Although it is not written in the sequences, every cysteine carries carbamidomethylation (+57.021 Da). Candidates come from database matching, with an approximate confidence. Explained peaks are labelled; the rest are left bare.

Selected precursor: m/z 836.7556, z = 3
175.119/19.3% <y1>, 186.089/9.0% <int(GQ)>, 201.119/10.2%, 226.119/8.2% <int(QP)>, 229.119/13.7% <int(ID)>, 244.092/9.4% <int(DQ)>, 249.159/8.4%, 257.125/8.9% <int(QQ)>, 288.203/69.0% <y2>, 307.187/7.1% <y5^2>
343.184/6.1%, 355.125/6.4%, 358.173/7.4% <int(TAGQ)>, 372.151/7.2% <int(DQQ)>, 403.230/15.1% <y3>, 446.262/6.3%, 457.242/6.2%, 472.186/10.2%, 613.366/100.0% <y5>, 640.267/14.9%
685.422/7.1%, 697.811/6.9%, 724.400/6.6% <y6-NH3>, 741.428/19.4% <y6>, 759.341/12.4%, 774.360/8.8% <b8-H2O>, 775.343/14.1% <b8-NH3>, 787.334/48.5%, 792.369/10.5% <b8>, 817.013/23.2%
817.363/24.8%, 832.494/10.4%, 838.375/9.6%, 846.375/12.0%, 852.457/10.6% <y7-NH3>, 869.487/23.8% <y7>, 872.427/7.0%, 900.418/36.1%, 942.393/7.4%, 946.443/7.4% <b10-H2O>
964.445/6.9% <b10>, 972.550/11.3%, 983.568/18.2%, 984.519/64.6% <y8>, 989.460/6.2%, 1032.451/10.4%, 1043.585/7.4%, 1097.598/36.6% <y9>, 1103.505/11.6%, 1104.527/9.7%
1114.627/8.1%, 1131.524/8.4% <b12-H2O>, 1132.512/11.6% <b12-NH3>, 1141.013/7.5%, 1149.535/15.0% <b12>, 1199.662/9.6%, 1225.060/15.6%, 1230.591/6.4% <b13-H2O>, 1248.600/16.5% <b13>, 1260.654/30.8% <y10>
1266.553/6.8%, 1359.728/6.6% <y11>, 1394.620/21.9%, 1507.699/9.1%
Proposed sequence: GMFGGTQITAGQVYIDQQPIDIR 0.99
Mods: none
Theoretical neutral mass: 2507.2479 Da
Precursor mass error: -1.2 ppm
Share of listed intensity explained: 58%
Bond coverage: 12 of 22
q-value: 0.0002
Protein match: Arabinose import ATP-binding protein AraG (araG, P0AAF5)
Residues: 301-323
Precursor neutral mass: 2507.245 Da

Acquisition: Organism(s): Escherichia coli. Recorded for this sample: material: cells; extract: insoluble protein aggregates (detergent-washed pellet). Proteins were cut into peptides with trypsin. Spectrometer: Q Exactive HF.